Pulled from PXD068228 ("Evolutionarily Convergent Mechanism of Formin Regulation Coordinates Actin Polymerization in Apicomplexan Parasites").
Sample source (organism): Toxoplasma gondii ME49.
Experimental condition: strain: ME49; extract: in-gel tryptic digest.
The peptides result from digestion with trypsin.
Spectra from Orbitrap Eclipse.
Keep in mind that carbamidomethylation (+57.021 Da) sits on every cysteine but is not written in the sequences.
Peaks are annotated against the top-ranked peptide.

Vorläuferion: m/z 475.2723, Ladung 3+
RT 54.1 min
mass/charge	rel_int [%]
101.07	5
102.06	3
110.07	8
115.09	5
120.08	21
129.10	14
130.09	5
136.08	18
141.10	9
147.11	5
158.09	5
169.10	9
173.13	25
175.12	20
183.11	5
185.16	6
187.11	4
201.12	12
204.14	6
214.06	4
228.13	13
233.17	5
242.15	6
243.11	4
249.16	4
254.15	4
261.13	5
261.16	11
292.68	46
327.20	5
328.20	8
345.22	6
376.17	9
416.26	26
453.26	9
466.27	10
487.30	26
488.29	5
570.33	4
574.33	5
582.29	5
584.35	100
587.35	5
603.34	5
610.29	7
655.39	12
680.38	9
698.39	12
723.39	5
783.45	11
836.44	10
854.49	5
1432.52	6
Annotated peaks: 175.12: y1, 345.22: y3, 416.26: y4, 487.30: y5, 584.35: y6, 292.68: y6 2+, 655.39: y7, 328.20: y7 2+, 783.45: y9, 854.49: y10, 201.12: b2, 570.33: b6, 698.39: b8, 158.09: y1-NH3, 183.11: b2-H2O, 680.38: b8-H2O, 173.13: a2, 141.10: int AP-CO, 169.10: int AP, 228.13: int VQ, 242.15: int GLA, 101.07: imm(Q)
Peptide matches:
* TVQGLAAGAAPAAGLR (confident, 99%)
Theoretical neutral mass: 1422.7943 Da
Precursor mass error: +0.5 ppm
Intensity explained: 63%
Bonds covered: 10 of 15
Species: Toxoplasma gondii
Stretches of unproven order: T1-V2, Q3-A6, G14-L15